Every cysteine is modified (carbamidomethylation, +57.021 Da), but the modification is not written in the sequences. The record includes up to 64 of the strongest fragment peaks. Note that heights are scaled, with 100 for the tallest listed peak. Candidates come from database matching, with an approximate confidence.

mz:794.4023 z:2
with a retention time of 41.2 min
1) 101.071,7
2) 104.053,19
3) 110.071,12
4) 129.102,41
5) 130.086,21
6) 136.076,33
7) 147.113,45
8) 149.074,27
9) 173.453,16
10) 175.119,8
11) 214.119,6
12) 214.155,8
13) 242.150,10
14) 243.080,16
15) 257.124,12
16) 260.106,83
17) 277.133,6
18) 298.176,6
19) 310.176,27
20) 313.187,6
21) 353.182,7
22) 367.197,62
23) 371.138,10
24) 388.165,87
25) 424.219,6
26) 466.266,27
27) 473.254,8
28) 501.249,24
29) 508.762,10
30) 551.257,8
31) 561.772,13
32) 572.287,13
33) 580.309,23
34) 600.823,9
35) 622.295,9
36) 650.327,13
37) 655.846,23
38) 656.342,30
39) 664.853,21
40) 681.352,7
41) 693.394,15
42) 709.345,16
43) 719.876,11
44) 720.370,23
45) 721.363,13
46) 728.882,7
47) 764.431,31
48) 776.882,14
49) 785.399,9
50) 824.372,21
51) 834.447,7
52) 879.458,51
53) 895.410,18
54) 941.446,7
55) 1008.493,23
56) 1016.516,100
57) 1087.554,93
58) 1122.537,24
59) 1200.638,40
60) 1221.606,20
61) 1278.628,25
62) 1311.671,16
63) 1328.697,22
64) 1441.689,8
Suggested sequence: MQQLAHDALNVGYK (0.99)
Mods: none
Formula: C69H110N20O21S
Bond coverage: 13 of 13
Protein: Peptidoglycan glycosyltransferase (SMUL_2303, A0AA86AQ06)
Measured neutral mass: 1586.790 Da
Explained peaks: 147.113 is y1, 310.176 is y2, 367.197 is y3, 466.266 is y4, 580.309 is y5, 693.394 is y6, 764.431 is y7, 879.458 is y8, 1016.516 is y9, 508.762 is y9^2, 1087.554 is y10, 1200.638 is y11, 600.823 is y11^2, 1328.697 is y12, 664.853 is y12^2, 728.882 is y13^2, 260.106 is b2, 388.165 is b3, 501.249 is b4, 572.287 is b5, 709.345 is b6, 824.372 is b7, 895.410 is b8, 1008.493 is b9, 1122.537 is b10, 561.772 is b10^2, 1221.606 is b11, 1278.628 is b12, 1441.689 is b13, 129.102 is y1-H2O, 130.086 is y1-NH3, 1311.671 is y12-NH3, 655.846 is y12-H2O^2, 656.342 is y12-NH3^2, 719.876 is y13-H2O^2, 720.370 is y13-NH3^2, 243.080 is b2-NH3, 371.138 is b3-NH3, 473.254 is a4, 681.352 is a6, 785.399 is parent-H2O^2, 214.119 is NV internal, 214.155 is QL-CO internal, 242.150 is QL internal, 257.124 is QQ internal, 313.187 is QLA internal, 101.071 is immonium Q, 104.053 is immonium M, 110.071 is immonium H, 136.076 is immonium Y

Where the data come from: The study's record names Sulfurospirillum multivorans and Sulfurospirillum cavolei NBRC 109482. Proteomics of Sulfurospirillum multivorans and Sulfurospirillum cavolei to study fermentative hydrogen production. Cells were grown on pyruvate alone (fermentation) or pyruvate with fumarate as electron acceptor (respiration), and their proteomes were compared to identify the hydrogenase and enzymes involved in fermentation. The sample: material: cells; extract: crude extract, short SDS gel cleanup. Proteins were cut into peptides with trypsin. Spectra were recorded on Orbitrap Fusion using HCD fragmentation.